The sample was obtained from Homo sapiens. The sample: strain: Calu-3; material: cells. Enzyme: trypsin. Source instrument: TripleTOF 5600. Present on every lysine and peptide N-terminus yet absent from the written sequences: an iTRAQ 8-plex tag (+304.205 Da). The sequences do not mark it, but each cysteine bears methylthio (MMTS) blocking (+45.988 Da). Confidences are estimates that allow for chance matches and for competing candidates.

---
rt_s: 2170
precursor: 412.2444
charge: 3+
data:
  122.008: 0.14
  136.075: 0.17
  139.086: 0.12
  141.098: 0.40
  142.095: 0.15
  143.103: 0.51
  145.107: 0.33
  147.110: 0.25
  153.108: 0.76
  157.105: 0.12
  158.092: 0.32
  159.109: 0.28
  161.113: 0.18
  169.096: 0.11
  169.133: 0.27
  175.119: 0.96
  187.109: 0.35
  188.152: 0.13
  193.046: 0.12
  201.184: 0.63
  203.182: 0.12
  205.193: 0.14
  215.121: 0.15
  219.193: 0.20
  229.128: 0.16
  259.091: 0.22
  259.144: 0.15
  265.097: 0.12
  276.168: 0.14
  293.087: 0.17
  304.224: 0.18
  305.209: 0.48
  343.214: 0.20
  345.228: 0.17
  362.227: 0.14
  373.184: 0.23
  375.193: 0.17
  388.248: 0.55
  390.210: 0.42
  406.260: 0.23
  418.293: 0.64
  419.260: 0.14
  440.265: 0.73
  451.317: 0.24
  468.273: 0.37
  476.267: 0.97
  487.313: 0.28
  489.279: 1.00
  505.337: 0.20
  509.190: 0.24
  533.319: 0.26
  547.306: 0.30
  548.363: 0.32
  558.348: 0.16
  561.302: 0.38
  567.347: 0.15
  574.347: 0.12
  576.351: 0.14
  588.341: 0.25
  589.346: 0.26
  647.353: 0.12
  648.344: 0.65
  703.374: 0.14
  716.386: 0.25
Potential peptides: {"NGAVIMAVR": "high, 99%"}
Share of listed intensity explained: 16%
Order not fixed by the main ion series: G2-A3, A7-V8
Assigned peaks: 158.092 [y1-NH3]; 175.119 [y1]; 345.228 [y3]; 419.260 [b1]; 476.267 [y4]; 547.306 [b3]; 589.346 [y5]